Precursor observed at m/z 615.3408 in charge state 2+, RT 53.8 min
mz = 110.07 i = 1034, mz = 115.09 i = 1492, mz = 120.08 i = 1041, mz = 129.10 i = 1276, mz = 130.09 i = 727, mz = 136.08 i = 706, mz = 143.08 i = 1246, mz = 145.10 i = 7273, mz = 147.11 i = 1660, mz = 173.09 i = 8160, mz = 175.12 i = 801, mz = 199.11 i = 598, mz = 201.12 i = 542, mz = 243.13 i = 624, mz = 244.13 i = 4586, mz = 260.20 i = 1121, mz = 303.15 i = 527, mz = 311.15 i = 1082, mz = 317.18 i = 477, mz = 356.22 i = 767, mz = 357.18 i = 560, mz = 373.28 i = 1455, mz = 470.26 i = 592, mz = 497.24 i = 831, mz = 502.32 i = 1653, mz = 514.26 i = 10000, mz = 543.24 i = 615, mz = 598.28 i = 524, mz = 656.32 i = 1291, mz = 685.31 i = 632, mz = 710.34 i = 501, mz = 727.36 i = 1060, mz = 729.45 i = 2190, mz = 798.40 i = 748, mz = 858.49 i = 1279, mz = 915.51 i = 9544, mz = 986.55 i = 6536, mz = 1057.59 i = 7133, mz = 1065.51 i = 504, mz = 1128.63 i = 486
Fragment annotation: 115.09 internal AA-CO; 129.10 y1-H2O; 130.09 y1-NH3; 143.08 internal AA; 145.10 a2; 147.11 y1; 173.09 b2; 243.13 internal IE; 244.13 b3; 260.20 y2; 356.22 internal IEL; 357.18 internal ENI; 373.28 y3; 470.26 internal NIEL; 502.32 y4; 729.45 y6; 858.49 y7; 915.51 y8; 986.55 y9; 1057.59 y10; 1128.63 y11
Candidates, best first: {"TAAAGENIELIK": 0.99}
Modified residues: none
Elemental formula: C53H92N14O19
Precursor mass error: +0.6 ppm
Backbone bonds with an ion: 10 of 11
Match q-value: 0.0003

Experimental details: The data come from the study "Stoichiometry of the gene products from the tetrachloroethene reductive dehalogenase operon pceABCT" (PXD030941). The proteins had been digested by trypsin. The experiment used Orbitrap Exploris 480 as its mass spectrometer.